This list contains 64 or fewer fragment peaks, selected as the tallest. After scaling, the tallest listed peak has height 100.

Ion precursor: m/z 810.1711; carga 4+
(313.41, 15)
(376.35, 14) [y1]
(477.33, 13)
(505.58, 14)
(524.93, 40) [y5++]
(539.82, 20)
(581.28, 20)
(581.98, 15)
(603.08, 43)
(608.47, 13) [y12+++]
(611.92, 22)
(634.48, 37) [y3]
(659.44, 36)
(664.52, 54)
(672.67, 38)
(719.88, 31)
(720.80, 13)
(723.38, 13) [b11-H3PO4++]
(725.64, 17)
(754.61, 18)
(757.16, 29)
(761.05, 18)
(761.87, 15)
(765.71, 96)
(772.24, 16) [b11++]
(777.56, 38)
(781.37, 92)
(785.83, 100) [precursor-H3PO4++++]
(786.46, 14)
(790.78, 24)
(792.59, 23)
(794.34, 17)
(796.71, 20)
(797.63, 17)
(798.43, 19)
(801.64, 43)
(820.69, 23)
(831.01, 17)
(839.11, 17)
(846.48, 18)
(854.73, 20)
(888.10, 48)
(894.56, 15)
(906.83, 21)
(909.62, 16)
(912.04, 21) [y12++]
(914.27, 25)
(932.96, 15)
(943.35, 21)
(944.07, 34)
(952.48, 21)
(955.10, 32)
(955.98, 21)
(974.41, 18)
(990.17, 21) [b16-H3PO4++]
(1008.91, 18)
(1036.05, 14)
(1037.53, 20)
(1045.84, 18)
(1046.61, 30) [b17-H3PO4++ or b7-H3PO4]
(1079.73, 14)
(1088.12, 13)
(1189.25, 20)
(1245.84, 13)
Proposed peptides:
1. (+229.16)-QLS(+79.97)PES(+79.97)LGTLQFGELSLGK(+229.16)EEK(+229.16) (confidence 0.70)
2. (+229.16)-QLS(+79.97)PESLGT(+79.97)LQFGELSLGK(+229.16)EEK(+229.16) (confidence 0.10)
3. (+229.16)-QLS(+79.97)PESLGTLQFGELS(+79.97)LGK(+229.16)EEK(+229.16) (confidence 0.05)
From protein: Microtubule-associated protein 1A (Map1a, Q9QYR6)
Organism: Mus musculus

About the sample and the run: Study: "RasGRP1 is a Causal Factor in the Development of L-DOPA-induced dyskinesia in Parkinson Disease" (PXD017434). The specimen is from Mus musculus. Experimental condition: material: striatum; treatment: L-DOPA; extract: phosphopeptide enrichment (Fe-NTA). Proteolysis was carried out with trypsin. Mass spectrometer: Orbitrap Fusion. Fragmentation method: CID. Expect fragment mass errors of up to 0.5 m/z.